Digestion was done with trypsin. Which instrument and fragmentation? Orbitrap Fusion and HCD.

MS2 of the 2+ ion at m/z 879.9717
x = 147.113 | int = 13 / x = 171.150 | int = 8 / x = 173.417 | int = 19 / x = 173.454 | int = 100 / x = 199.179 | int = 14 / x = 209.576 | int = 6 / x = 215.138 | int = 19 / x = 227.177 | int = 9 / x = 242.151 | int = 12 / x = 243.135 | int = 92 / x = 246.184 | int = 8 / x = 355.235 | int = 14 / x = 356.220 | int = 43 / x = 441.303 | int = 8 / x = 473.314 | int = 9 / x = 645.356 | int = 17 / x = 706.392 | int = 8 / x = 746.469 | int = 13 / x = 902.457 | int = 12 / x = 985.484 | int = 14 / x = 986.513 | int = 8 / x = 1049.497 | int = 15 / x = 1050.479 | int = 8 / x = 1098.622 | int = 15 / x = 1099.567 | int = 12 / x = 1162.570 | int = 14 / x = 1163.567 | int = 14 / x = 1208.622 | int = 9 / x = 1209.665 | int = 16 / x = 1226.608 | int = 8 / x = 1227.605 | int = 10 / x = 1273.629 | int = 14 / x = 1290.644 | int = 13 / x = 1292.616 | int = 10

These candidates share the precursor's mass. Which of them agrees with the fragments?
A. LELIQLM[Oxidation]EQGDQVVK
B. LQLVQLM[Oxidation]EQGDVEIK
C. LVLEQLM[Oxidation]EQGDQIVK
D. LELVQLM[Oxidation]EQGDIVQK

A

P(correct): 99%
Assigned peaks: 147.113 = y1 | 215.138 = a2 | 227.177 = internal LI | 242.151 = internal IQ | 243.135 = b2 | 246.184 = y2 | 355.235 = internal LIQ | 356.220 = b3 | 473.314 = y4 | 645.356 = y6 | 902.457 = y8 | 986.513 = b8 | 1049.497 = y9 | 1162.570 = y10 | 1163.567 = y10 isotope | 1273.629 = y11-17 | 1290.644 = y11